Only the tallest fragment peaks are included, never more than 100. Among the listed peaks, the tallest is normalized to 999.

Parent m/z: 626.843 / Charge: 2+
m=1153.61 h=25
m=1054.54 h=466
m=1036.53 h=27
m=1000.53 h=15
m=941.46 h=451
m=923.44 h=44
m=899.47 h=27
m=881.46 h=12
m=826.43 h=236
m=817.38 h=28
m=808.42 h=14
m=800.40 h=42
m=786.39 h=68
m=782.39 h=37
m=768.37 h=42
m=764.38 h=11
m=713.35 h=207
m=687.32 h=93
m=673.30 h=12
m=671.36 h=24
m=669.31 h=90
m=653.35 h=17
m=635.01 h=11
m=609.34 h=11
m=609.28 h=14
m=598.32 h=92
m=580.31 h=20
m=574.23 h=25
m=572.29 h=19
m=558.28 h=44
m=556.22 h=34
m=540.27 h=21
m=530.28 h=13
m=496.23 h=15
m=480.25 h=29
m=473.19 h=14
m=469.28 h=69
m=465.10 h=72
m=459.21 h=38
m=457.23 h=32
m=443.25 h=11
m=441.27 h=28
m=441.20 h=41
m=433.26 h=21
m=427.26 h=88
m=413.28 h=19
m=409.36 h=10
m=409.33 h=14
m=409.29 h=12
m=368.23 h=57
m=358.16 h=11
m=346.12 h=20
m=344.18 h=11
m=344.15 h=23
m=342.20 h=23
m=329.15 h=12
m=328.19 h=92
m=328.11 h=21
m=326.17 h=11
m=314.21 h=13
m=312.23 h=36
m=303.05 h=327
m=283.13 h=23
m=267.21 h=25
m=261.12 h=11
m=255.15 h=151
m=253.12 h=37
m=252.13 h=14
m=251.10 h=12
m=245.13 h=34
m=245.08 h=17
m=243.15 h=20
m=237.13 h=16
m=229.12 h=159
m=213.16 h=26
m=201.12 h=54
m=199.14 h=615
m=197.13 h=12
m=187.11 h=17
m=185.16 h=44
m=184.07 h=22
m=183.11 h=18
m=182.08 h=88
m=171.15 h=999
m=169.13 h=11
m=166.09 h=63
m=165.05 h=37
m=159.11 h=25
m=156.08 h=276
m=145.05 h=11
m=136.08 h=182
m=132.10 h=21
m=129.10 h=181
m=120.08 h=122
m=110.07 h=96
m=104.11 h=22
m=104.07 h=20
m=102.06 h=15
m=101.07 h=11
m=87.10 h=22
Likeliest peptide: VVIDLDETLVH
Certainty: secure
Alternatives: none
Modified residues: none | Molecular formula: C56H93N13O19 | Monoisotopic mass: 1251.6711 Da | Matched intensity: 66% | Precursor neutral mass: 1251.671 Da
What each peak is:
102.06,imm E
110.07,imm H
156.08,y(1)
171.15,a(2)
185.16,int(VI-CO)
199.14,b(2)
201.12,int(ID-CO)
213.16,int(VI)
229.12,int(ID)
237.13,y(2)-H2O
245.08,int(DE)
255.15,y(2)
312.23,b(3)
314.21,int(TLV)
326.17,int(ETL-H2O)
328.11,int(DET-H2O)
328.19,int(VID)
342.20,int(IDL)
344.15,int(DLD)
344.18,int(ETL)
346.12,int(DET)
358.16,int(LDE)
368.23,y(3)
427.26,b(4)
441.27,int(VIDL)
443.25,int(ETLV)
457.23,int(IDLD)
459.21,int(LDET)
469.28,y(4)
473.19,int(DLDE)
580.31,y(5)-H2O
598.32,y(5)
713.35,y(6)
808.42,y(7)-H2O
826.43,y(7)
923.44,y(8)-H2O
941.46,y(8)
1036.53,y(9)-H2O
1054.54,y(9)
1153.61,y(10)

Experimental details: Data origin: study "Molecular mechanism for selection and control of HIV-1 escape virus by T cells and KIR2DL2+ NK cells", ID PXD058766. Species in the dataset: Homo sapiens and Human immunodeficiency virus 1. Conditions of this sample: strain: CD4.221-C*12:02; material: B lymphoblastoid cells; treatment: HIV-1 NL4-3 PolV472A infection; genotype: virus Pol V472A mutant; time: 3 days post infection; extract: HLA class I peptides (W6/32 immunoprecipitation); fraction: odd fraction pool. Prep note: protease digestion skipped. The instrument in this experiment was Q Exactive HF.